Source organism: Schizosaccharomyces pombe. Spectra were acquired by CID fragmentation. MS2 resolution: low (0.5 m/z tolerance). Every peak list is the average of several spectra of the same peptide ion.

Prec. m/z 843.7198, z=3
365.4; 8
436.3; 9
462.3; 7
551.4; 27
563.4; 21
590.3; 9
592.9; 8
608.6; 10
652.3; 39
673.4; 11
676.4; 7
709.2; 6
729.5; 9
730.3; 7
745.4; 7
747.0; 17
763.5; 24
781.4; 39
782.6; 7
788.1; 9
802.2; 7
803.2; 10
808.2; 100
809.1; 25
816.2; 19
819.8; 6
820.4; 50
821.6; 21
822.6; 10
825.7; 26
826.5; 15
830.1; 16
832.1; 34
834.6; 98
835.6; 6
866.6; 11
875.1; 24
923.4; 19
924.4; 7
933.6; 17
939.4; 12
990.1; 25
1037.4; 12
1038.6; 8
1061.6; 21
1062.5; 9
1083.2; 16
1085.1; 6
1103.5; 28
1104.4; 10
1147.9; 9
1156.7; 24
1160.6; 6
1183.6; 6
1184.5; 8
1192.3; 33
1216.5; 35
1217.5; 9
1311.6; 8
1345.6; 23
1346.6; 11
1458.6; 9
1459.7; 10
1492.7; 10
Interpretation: FLEQNDQDLLEFNAAETDAM(ox)AK
Confidence in the match: firm
Monoisotopic mass: 2528.1377 Da
Explained intensity: 43%
Cleavages seen: 12 of 21
Peak assignments:
365.4 → y3
436.3 → y4
462.3 → y9²⁺
551.4 → y5
592.9 → y11²⁺
652.3 → y6
673.4 → b11²⁺
747.0 → b12²⁺
781.4 → y7
782.6 → y7+i
875.1 → b15²⁺
923.4 → y9
924.4 → y9+i
939.4 → b16²⁺
990.1 → b17²⁺
1037.4 → y10
1061.6 → y19-H2O²⁺
1083.2 → b19²⁺
1103.5 → b9
1104.4 → b9+i
1156.7 → b20²⁺
1184.5 → y11
1192.3 → b21²⁺
1216.5 → b10
1217.5 → b10+i
1345.6 → b11
1346.6 → b11+i
1492.7 → b12